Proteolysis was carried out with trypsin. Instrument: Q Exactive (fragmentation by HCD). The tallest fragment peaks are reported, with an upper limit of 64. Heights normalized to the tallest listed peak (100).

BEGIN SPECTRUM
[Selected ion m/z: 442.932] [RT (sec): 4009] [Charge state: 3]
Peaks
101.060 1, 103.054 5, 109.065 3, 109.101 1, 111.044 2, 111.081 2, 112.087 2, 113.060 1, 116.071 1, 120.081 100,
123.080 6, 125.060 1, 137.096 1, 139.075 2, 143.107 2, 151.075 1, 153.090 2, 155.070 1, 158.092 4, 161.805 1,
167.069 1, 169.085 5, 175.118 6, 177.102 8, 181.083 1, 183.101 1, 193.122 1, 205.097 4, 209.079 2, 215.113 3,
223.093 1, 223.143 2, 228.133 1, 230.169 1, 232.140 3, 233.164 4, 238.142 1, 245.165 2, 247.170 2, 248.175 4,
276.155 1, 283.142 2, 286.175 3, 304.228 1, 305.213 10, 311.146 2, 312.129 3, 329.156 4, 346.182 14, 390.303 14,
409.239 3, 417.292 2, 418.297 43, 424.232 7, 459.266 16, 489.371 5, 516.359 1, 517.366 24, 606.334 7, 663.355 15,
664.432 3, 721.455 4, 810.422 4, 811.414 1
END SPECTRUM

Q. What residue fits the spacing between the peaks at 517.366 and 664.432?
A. For a gap of 147.066, the match is phenylalanine (F), with residue mass 147.068.

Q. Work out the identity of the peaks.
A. 112.087 is immonium R-NH3; 120.081 is immonium F; 158.092 is y1-NH3; 175.118 is y1; 177.102 is internal FG-CO; 205.097 is internal FG; 215.113 is y2-NH3; 228.133 is internal LN; 232.140 is y2; 305.213 is cleaved tag; 329.156 is y3-NH3; 346.182 is y3; 390.303 is a1; 418.297 is b1; 459.266 is y4; 489.371 is a2; 517.366 is b2; 606.334 is y5; 663.355 is y6; 664.432 is b3; 721.455 is b4; 810.422 is y7

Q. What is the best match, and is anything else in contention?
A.
* [TMTpro]-LVFGFLNGR (99%)

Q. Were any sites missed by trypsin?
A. Zero.

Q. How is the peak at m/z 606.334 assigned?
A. For m/z 606.334, the assignment is y5: the last 5 residues (FLNGR), charge 1+.

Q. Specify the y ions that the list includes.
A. y1, y2, y3, y4, y5, y6 and y7.